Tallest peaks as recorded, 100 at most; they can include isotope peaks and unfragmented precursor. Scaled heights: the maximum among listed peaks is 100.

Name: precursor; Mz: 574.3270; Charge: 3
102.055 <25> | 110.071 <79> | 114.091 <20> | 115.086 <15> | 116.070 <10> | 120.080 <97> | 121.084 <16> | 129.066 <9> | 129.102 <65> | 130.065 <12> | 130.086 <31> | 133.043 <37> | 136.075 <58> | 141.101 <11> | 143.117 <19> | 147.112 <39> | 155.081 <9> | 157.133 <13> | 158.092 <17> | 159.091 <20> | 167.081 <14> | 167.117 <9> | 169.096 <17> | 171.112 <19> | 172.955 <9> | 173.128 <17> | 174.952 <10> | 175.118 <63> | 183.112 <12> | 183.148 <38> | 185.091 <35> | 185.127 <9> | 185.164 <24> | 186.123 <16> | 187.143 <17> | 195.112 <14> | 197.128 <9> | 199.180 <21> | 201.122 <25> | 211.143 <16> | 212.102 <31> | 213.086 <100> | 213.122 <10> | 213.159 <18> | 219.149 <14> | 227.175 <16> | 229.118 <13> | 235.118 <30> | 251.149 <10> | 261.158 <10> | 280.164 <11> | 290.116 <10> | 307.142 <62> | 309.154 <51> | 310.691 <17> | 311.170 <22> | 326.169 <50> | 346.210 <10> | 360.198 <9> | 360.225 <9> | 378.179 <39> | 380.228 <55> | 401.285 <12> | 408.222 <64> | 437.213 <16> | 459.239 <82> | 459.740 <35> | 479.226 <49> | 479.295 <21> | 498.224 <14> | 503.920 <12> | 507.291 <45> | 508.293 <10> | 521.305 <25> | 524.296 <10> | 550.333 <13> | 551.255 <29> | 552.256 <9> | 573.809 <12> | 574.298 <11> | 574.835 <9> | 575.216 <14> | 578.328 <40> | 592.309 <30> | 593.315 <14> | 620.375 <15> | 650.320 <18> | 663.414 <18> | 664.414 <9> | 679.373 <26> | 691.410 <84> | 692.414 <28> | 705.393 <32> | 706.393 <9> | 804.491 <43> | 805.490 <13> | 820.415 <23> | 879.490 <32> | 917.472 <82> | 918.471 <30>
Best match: LPPNVVAIPDLLTAC(+57.02)K
Estimated probability: 99%
Chemical formula: C78H133N19O22S
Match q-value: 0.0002
Organism: Brugia malayi
Neutral mass: 1719.959 Da
Residues whose order the peaks leave open: L1-P2, P3-V5
Peak annotations: y1-H2O+ = 129.10; y1-NH3+ = 130.09; imm C(cam) = 133.04; y1+ = 147.11; a2+ = 183.15; b2+ = 211.14; y2-NH3+ = 290.12; y2+ = 307.14; int PPN = 309.15; int PNV = 311.17; int IPD = 326.17; y3+ = 378.18; int PPNV = 408.22; y8++ = 459.24; y8++ isotope = 459.74; y4+ = 479.23; int PPNVV = 507.29; int PPNVV isotope = 508.29; b5+ = 521.31; int PPNVVA = 578.33; y5+ = 592.31; y5+ isotope = 593.32; b6+ = 620.38; a7+ = 663.41; a7+ isotope = 664.41; b7+ = 691.41; b7+ isotope = 692.41; y6+ = 705.39; y6+ isotope = 706.39; b8+ = 804.49; b8+ isotope = 805.49; y7+ = 820.42; y8+ = 917.47; y8+ isotope = 918.47

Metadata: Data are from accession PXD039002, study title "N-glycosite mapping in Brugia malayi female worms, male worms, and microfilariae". This one is from Brugia malayi. Experimental condition: material: microfilariae; time: microfilariae; treatment: PNGase F deglycosylation in 18O water; extract: total tryptic peptides (no enrichment). enzyme=trypsin. The peptide ions were fragmented by HCD; the mass spectrometer was Q Exactive.